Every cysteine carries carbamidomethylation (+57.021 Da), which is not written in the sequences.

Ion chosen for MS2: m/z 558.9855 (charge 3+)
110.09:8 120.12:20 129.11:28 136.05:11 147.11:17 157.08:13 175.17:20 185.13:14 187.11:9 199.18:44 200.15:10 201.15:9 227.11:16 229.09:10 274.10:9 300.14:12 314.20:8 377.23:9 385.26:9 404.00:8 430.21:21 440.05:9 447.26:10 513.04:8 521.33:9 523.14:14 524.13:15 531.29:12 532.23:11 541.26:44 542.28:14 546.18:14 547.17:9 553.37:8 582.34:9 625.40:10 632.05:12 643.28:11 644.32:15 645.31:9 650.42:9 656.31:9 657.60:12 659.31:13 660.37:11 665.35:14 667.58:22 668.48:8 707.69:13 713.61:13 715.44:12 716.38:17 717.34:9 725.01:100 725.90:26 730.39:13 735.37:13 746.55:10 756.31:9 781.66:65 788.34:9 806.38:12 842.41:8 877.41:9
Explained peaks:
ion	m/z
y_13++	725.01
y_14++	781.66
b_5	541.26
a_2	199.18
y_12++	667.58
imm(F)	120.12
y_1	147.11
b_2	227.11
b_5 isotope	542.28
y_6	735.37
y_11++	632.05
y_7	806.38
y_8	877.41
a_3	314.20
y_7++	404.00
prec-H2O+++	553.37
Best hit: LLDAKEQAAAFKLEK
Estimated confidence: very high
Intensity explained: 42%
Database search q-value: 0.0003
From protein: ATP-dependent RNA helicase DHX29 (Dhx29, Q6PGC1)
Position in protein: 269-283
Species: Mus musculus
Precursor neutral mass: 1673.935 Da
Order not fixed by the main ion series: E6-Q7, A10-E14

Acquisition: The sample was sourced from Mus musculus. The study asks how the piRNA-guided protein MIWI2 directs de novo DNA methylation of young transposable elements in male foetal germ cells. Anti-HA affinity purifications from foetal testes of mice carrying HA-tagged SPOCD1 were compared with the same purification from wild-type testes to find SPOCD1-associated proteins, with lysates treated with benzonase. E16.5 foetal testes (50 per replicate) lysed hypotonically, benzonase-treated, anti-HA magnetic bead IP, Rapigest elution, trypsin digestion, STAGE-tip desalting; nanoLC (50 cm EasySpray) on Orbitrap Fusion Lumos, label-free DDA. The sample: material: foetal testis; time: embryonic day 16.5; genotype: Spocd1 HA-tagged (Spocd1HA/+); treatment: benzonase; extract: anti-HA immunoprecipitation. The sample was digested using trypsin. The peptide ions were fragmented by HCD; the mass spectrometer was Orbitrap Fusion Lumos. Fragment m/z values are accurate only to about 0.5.